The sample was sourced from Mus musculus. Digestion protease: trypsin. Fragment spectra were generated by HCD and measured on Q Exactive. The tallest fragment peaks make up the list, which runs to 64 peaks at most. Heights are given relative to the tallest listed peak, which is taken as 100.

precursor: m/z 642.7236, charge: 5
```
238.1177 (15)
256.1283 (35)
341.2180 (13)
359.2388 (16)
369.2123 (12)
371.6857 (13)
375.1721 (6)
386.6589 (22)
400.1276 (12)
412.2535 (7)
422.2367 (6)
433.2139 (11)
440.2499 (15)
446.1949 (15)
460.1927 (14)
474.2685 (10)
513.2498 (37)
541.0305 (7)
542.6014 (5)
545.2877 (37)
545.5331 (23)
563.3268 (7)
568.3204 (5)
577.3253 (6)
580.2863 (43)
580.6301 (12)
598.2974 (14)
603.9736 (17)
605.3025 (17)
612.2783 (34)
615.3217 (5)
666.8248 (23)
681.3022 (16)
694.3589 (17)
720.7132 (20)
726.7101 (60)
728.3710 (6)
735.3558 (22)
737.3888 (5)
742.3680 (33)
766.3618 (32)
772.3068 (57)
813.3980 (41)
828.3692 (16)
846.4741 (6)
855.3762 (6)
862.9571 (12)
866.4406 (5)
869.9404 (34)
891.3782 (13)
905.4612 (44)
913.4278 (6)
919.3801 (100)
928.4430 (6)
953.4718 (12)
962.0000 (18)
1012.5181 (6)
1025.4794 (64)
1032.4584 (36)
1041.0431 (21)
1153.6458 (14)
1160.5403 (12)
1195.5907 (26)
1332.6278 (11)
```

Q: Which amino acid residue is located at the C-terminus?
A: Arginine, i.e. R.

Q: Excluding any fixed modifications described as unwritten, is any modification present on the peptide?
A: Yes. What should be reported: oxidation on M1 and carbamidomethylation on C6.

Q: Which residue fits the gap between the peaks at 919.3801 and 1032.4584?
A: The match is leucine or isoleucine (L/I): gap 113.0783, residue mass 113.0841.

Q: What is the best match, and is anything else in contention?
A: M[Oxidation]DHLVC[Carbamidomethyl]FLPGTLALGVHHGLPADHMDLAR - very high, 99%

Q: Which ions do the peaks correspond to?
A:
internal-PGT-H2O	238.12
internal-PGT	256.13
internal-ALGV	341.22
y3	359.24
internal-LPGT	369.21
y6++	371.69
b6++	386.66
b3	400.13
internal-PGTLA	440.25
b7++	460.19
y4	474.27
y9++	513.25
y15+++	542.60
y11++	598.30
y17+++	603.97
y5	605.30
b5	612.28
y12++	666.82
y20+++	694.36
y21+++	726.71
y13++	735.36
y6	742.37
b6	772.31
y15++	813.40
b7-CH4SO	855.38
y16++	869.94
a7	891.38
y17++	905.46
b7	919.38
y18++	962.00
y19++	1012.52
y9	1025.48
b8	1032.46
y20++	1041.04
y11	1195.59
y12	1332.63

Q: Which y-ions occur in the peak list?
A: y3, y4, y5, y6, y9, y11, y12, y13, y15, y16, y17, y18, y19, y20 and y21.

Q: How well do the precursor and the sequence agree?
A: theoretical_mz=642.7219; error=+2.6 ppm.

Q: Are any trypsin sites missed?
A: It has none.

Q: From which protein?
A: Endoplasmic reticulum mannosyl-oligosaccharide 1,2-alpha-mannosidase (Man1b1, A2AJ15), residues 481 to 509.